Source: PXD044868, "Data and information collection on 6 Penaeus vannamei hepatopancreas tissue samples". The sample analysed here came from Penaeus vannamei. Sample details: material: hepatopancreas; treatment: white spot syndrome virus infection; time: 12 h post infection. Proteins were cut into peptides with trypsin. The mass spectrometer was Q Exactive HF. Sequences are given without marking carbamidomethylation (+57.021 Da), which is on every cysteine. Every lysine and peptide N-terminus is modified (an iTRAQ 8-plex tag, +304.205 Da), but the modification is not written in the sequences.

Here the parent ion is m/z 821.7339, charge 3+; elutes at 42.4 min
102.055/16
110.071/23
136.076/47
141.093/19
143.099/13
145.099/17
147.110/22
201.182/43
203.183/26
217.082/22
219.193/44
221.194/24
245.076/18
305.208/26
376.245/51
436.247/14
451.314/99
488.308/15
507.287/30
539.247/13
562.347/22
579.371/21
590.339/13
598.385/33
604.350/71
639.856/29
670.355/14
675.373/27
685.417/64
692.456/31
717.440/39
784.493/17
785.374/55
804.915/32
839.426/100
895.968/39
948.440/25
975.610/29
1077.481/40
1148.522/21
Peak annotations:
451.314 y1
598.385 y2
685.417 y3
784.493 y4
376.245 b1
507.287 b2
670.355 b3
785.374 b4
948.440 b5
1077.481 b6
1148.522 b7
102.055 imm. E
136.076 imm. Y
Best match: AMYDYEAADTDEVSFK [very strong, 99%]
Modified residues: only the fixed ones | Bonds covered: 11 of 15 | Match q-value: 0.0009 | Protein: LIM and SH3 domain protein F42H10.3 (C7M84_023571, A0A423U3I5) | Protein positions: 56-71 | Taxon: Penaeus vannamei | Stretches of unproven order: A8-E12